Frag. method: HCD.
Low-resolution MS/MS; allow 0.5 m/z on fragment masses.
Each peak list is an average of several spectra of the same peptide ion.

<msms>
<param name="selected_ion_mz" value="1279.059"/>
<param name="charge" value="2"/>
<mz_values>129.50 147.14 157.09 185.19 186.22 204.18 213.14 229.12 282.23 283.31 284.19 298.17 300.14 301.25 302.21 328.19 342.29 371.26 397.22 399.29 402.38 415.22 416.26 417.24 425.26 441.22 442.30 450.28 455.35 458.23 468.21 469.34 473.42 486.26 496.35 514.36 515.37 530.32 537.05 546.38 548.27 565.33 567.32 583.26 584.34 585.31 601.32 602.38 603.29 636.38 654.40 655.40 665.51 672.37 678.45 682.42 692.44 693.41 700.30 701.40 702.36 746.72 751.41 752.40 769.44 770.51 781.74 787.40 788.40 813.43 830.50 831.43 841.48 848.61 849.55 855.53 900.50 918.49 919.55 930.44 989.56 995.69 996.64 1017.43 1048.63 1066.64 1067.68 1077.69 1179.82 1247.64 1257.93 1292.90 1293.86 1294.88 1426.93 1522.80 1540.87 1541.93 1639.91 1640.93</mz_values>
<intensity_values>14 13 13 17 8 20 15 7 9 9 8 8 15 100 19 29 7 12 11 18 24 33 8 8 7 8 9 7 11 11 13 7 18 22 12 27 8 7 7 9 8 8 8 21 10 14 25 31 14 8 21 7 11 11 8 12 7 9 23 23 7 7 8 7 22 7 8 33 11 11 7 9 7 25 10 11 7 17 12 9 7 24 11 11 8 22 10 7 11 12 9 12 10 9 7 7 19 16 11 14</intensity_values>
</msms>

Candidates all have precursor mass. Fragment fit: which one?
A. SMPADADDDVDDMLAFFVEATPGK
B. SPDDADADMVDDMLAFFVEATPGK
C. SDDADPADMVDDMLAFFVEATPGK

B

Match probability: 0.99
Fragment matches:
- y1, 147.14
- b2, 185.19
- y2, 204.18
- b3-H2O, 282.23
- y3-H2O, 283.31
- b3, 300.14
- y3, 301.25
- b4-H2O, 397.22
- y4, 402.38
- b4, 415.22
- b4 M+1, 416.26
- y5-H2O, 455.35
- a5, 458.23
- b5-H2O, 468.21
- y5, 473.42
- b5, 486.26
- b6-H2O, 583.26
- b6-H2O M+1, 584.34
- b6, 601.32
- y6, 602.38
- y6 M+1, 603.29
- b7-H2O, 654.40
- b7-H2O M+1, 655.40
- b7, 672.37
- y7, 701.40
- y7 M+1, 702.36
- b8-H2O, 769.44
- b8-H2O M+1, 770.51
- b8, 787.40
- b8 M+1, 788.40
- y8-H2O, 830.50
- y8, 848.61
- y8 M+1, 849.55
- b9-H2O, 900.50
- b9, 918.49
- b9 M+1, 919.55
- a10, 989.56
- y9, 995.69
- y9 M+1, 996.64
- b10, 1017.43
- y10-H2O, 1048.63
- y10, 1066.64
- y10 M+1, 1067.68
- y11, 1179.82
- b12, 1247.64
- y14-H2O, 1522.80
- y14, 1540.87
- y14 M+1, 1541.93
- y15, 1639.91